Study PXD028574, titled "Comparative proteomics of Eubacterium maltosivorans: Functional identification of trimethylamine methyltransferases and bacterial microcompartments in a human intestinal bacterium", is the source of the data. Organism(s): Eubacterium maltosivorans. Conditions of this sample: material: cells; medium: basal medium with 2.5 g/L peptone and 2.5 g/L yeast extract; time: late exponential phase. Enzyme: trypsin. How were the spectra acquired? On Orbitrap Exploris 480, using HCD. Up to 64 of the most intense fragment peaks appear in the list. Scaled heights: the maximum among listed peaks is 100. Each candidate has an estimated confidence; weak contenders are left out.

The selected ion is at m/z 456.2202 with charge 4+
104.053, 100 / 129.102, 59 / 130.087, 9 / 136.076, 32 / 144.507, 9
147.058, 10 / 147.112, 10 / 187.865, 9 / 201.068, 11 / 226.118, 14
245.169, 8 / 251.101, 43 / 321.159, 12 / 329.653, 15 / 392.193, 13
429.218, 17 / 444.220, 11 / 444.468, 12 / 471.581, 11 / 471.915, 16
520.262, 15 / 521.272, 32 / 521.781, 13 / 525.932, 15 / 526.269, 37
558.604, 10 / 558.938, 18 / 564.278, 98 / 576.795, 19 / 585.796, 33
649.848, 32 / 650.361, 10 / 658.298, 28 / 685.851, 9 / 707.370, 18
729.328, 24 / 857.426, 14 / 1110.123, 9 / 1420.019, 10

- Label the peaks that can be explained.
  147.112: y1+ +K
321.159: y2+ +C[+71.0371]
392.193: y3+ +A
658.298: y5+ +HE
329.653: y5++
729.328: y6+ +A
857.426: y7+ +K
429.218: y7++
521.272: y9++ +AL
585.796: y10++ +E
649.848: y11++ +K
471.581: y12+++ +N
525.932: y13+++ +Y
564.278: y14+++ +D
129.102: y1-H2O+
130.087: y1-NH3+
576.795: y10-H2O++
104.053: M immonium
136.076: Y immonium
471.915: y12+++ isotope

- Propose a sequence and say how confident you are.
  MDYNKEALKAHEAC[+71.0371]K
Probability: 90%
Next best: none in contention

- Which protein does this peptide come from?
  NAD-dependent malic enzyme (CPZ25_001580, A0A4P9C439), residues 1 to 15.

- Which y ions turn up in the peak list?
  y1, y2, y3, y5, y6, y7, y9, y10, y11, y12, y13 and y14.